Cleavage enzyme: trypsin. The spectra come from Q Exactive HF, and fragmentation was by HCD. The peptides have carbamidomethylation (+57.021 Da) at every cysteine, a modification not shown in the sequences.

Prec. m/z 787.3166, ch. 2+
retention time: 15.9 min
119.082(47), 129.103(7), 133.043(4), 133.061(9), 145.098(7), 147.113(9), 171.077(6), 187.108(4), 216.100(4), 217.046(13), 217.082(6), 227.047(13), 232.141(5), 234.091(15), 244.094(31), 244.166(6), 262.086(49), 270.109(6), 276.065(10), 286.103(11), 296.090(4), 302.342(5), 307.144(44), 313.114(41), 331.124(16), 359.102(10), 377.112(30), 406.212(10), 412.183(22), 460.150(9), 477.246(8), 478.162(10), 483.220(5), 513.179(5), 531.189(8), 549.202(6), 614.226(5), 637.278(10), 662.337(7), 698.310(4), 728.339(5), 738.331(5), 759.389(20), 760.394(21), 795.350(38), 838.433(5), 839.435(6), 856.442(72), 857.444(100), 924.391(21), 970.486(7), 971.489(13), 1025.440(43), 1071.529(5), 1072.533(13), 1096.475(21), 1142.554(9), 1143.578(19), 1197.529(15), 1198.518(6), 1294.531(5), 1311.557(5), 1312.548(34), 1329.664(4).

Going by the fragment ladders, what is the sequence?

The neutral mass of the precursor (m/z 787.3166, 2+) is 1572.619 Da.

y ladder, starting at 19.018 for water plus a proton, read from the C-terminus:
y1 147.113: +128.095 = K
y2 307.144: +160.031 = C(+57.02)
y3 406.212: +99.068 = V
y4 477.246: +71.034 = A
y5 637.278: +160.032 = C(+57.02)
y6 738.331: +101.053 = T
y7 795.350: +57.019 = G
y8 924.391: +129.041 = E
y9 1025.440: +101.049 = T
y10 1096.475: +71.035 = A
y11 1197.529: +101.054 = T
y12 1312.548: +115.019 = D
MH+ exceeds the last y ion by 261.08, corresponding to maybe C(+57.02) + T, or M(+15.99) + N; order not shown

From a start of one proton (1.007), the b ions read from the N-terminal end:
b2 262.086: +261.079 = maybe C(+57.02) + T, or M(+15.99) + N; order not shown
b3 377.112: +115.026 = D
b4 478.162: +101.050 = T
b5 549.202: +71.040 = A

Partial sequence: {261.079}DTATEGTCAVCK.

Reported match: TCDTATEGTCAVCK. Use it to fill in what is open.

The gap of 261.079 is TC[Carbamidomethyl], calculated 261.078.
The whole peptide comes to 1572.622 Da, against 1572.619 measured.

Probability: 0.99
Assignments:
y1-H2O+	129.10
immonium C(cam)	133.04
y1+	147.11
a2+	234.09
b2+	262.09
y2+	307.14
b3-H2O+	359.10
b3+	377.11
y3+	406.21
b4-H2O+	460.15
y4+	477.25
b4+	478.16
b5-H2O+	531.19
b5+	549.20
y5+	637.28
y6+	738.33
y7+	795.35
y8+	924.39
y9+	1025.44
y10+	1096.48
y11+	1197.53
y12-H2O+	1294.53
y12+	1312.55
Likely interfering peptide: DQSVATNPPPSETTK [z=2] - b2+ 244.09, b3+ 331.12, y6+ 662.34, y7+ 759.39, y8+ 856.44, y9+ 970.49, y10+ 1071.53